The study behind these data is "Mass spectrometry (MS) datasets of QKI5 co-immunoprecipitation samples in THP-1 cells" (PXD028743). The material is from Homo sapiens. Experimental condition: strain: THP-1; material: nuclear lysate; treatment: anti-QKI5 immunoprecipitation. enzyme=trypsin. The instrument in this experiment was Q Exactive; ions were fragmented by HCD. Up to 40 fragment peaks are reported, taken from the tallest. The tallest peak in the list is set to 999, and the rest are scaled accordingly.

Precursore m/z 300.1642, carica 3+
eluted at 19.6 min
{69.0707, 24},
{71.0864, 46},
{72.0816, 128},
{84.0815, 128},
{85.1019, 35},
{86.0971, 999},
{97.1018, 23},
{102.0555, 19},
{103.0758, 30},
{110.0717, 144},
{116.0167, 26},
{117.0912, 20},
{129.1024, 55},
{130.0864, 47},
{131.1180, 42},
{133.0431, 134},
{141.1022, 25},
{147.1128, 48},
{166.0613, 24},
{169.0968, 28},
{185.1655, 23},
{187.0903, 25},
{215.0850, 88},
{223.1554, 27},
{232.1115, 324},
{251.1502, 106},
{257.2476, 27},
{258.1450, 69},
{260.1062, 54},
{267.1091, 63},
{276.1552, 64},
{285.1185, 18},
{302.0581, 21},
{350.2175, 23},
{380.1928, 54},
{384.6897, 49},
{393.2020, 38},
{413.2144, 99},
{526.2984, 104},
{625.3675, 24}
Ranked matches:
- LC[Carbamidomethyl]VLHEK	high
Formula: C39H67N11O11S | Calculated monoisotopic mass: 897.4742 Da | Precursor error: -3.8 ppm | Share of listed intensity explained: 84% | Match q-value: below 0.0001 | Order not fixed by the main ion series: none
What each peak is:
y1: 147.11
y2: 276.16
y3: 413.21
y4: 526.30
y5: 625.37
y6^2: 393.20
y1-H2O: 129.10
y1-NH3: 130.09
y2-H2O: 258.15
y6-NH3^2: 384.69
internal LH-CO: 223.16
internal C[Carbamidomethyl]V-CO: 232.11
internal LH: 251.15
internal C[Carbamidomethyl]V: 260.11
internal HE: 267.11
internal VLH: 350.22
internal LHE: 380.19
imm V: 72.08
imm K-NH3: 84.08
imm L/I: 86.10
imm E: 102.06
imm H: 110.07
imm C(cam): 133.04